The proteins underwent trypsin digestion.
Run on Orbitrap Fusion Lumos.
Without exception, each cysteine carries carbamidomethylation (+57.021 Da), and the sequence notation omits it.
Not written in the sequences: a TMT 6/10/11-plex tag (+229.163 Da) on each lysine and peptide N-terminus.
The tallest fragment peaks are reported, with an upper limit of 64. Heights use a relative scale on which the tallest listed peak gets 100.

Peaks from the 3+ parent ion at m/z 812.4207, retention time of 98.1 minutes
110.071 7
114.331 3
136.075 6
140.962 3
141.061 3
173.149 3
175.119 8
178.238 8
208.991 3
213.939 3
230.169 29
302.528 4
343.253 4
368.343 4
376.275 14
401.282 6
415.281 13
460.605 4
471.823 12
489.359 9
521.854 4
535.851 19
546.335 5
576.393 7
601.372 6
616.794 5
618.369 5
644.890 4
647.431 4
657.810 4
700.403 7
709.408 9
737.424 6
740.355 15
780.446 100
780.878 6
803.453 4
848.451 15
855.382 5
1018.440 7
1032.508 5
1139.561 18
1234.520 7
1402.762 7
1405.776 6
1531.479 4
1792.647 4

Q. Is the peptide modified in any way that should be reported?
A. No reportable modification.

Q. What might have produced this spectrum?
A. {"LKEIQMSEYDATTYER": "high, 99%"}

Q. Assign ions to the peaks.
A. 230.169: whole tag, 535.851: b5^2, 848.451: b10^2, 740.355: y6, 415.281: b3^2, 471.823: b4^2, 709.408: b8^2, 175.119: y1, 1234.520: y10, 700.403: b8-H2O^2, 1018.440: y8, 601.372: b6^2, 136.075: imm(Y), 855.382: y7, 644.890: b7^2, 343.253: b1

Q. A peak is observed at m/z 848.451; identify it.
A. The annotation at m/z 848.451 is b10^2, which stands for the first 10 residues (LKEIQMSEYD), charge 2+.

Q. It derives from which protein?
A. VWFA domain-containing protein (VWA8, A0ABI7Y807), residues 1628 to 1643.

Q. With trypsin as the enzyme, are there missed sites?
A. 1 found, after K2.